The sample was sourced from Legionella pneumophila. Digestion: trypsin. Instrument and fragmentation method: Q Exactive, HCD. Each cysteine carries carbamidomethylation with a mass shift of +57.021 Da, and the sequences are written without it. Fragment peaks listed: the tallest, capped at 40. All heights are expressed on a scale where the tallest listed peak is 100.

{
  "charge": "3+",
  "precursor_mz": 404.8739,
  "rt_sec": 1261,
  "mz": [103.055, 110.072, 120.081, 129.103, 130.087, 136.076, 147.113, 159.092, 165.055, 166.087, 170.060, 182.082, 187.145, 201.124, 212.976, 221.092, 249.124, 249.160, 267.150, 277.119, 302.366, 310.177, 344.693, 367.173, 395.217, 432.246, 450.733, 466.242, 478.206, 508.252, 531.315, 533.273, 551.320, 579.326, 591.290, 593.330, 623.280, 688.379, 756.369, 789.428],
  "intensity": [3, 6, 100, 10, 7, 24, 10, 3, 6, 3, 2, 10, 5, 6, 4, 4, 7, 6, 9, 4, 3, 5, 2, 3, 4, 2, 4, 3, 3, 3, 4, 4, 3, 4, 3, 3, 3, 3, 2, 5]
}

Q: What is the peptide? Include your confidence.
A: {"FFETHQLYK": "secure"}

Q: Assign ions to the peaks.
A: 110.07 H immonium, 120.08 F immonium, 129.10 y1-H2O, 130.09 y1-NH3, 136.08 Y immonium, 147.11 y1, 249.12 int. FE-CO, 267.15 a2, 277.12 int. FE, 310.18 y2, 344.69 y5++, 367.17 int. THQ, 395.22 y6++, 450.73 y7-H2O++, 533.27 y8++, 551.32 y4, 688.38 y5, 789.43 y6